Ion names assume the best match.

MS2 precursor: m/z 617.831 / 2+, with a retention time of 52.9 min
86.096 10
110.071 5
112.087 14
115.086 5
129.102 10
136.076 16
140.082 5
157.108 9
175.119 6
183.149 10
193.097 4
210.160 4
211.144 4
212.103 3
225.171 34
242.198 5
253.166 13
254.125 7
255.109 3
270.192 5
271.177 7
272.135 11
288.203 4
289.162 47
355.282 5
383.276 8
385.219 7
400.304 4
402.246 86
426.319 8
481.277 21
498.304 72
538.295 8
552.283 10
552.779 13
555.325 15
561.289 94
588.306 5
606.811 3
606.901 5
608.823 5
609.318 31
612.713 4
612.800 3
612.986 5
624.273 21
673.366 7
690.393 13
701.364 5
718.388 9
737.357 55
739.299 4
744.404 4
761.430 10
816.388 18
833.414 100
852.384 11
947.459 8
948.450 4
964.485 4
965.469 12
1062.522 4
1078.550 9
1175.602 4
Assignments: y2 = 288.203, y3 = 402.246, y6 = 737.357, y7 = 852.384, y8 = 965.469, y9 = 1078.550, b2 = 270.192, b3 = 383.276, b4 = 498.304, b5 = 555.325, b6 = 718.388, b7 = 833.414, b8 = 947.459, b9²⁺ = 552.283, y2-NH3 = 271.177, y3-NH3 = 385.219, y8-NH3 = 948.450, b2-NH3 = 253.166, b4-NH3 = 481.277, b5-NH3 = 538.295, b6-NH3 = 701.364, b7-NH3 = 816.388, a2 = 242.198, a3 = 355.282, a6 = 690.393, p-H2O²⁺ = 608.823, p-NH3²⁺ = 609.318, Imm-L/I = 86.096, Imm-R-NH3 = 112.087, Imm-Y = 136.076
Candidate: RLLDGYDNRL (secure, 99%)
PTMs: none | Formula: C53H87N17O17 | Monoisotopic mass: 1233.6466 Da | Cleavages seen: 9 of 9 | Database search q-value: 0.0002 | Precursor neutral mass: 1233.647 Da

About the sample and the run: The material is from Homo sapiens. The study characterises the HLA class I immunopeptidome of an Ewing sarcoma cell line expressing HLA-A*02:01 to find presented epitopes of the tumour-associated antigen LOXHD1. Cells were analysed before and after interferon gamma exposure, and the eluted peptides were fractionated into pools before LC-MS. Sample details: run type: fraction series; strain: SK-N-MC expressing HLA-A*02:01; material: cells; health: Ewing sarcoma; treatment: interferon gamma; dose: 100 IU/mL; time: 24 h; extract: HLA class I peptides (bb7.2 immunoprecipitation); fraction: 9. The peptides were analyzed without enzymatic digestion. Tandem mass spectra were obtained on Orbitrap Fusion by means of HCD fragmentation.